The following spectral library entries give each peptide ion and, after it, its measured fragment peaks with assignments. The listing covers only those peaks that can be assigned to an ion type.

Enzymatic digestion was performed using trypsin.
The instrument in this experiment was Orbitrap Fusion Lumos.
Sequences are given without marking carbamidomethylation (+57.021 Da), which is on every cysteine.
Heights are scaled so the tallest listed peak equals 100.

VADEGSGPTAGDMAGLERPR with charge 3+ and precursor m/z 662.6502
143.118(17) a2
171.112(13) b2
175.119(4) y1
187.071(5) AD internal
217.082(4) DE-CO internal
245.076(8) DE internal
272.171(5) y2
286.140(13) b3
302.097(4) DEG internal
428.269(5) y3
710.394(3) y6-NH3
781.434(3) y7-NH3
929.497(30) y8
1084.523(7) y10-NH3
1101.547(9) y10
1155.560(4) y11-NH3
1172.584(10) y11
1273.639(4) y12
1370.682(42) y13
1427.702(49) y14
1514.736(37) y15
1553.741(11) y16-H2O
1571.755(100) y16
1682.790(17) y17-H2O
1700.802(60) y17
1797.816(11) y18-H2O
1815.824(80) y18
1868.862(4) y19-H2O
1886.864(45) y19
Reliability: 99%

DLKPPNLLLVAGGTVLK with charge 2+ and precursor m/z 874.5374
129.102(51) y1-H2O
130.086(3) y1-NH3
147.112(4) y1
201.124(6) a2
242.185(2) y2-H2O
260.196(8) y2
309.155(2) PPN internal
325.187(3) PNL internal
339.241(2) LKP internal
422.238(6) PPNL internal
438.273(3) PNLL internal
454.266(4) b4
535.325(8) PPNLL internal
574.355(4) y6
645.392(8) y7
648.404(14) PPNLLL internal
687.923(2) y14-NH3++
744.462(9) y8
857.545(9) y9
970.628(8) y10
1197.751(2) y12
1294.815(10) y13
1374.841(2) y14-NH3
1391.860(100) y14
1519.951(4) y15
Reliability: 99%

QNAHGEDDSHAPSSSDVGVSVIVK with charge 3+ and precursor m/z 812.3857
110.071(100) imm. H
129.102(21) y1-H2O
130.086(13) y1-NH3
147.113(30) y1
185.091(8) PS internal
225.098(16) b2-H2O
226.081(9) b2-NH3
243.108(10) b2
246.180(30) y2
296.135(16) b3-H2O
314.146(10) b3
359.264(15) y3
434.177(17) b4-NH3
474.183(28) PSSSD internal
537.205(27) b10-H2O++
545.364(27) y5
546.207(20) b10++
581.728(12) b11++
637.358(16) y13++
701.456(33) y7
800.526(15) y8
849.308(22) b8-H2O
850.304(38) b8-NH3
859.347(10) b17-NH3++
867.323(9) b8
887.341(10) b18-H2O++
887.850(23) b18-NH3++
936.345(22) b9-H2O
937.336(51) b9-NH3
954.349(33) b9
980.413(11) b20-H2O++
980.900(12) b20-NH3++
1002.581(16) y10
1074.385(15) b10-NH3
1089.621(17) y11
1144.442(24) b11-H2O
1162.446(12) b11
1176.631(13) y12
1273.695(99) y13
1618.598(54) b16-NH3
1635.624(20) b16
1791.721(26) b18
Reliability: 99%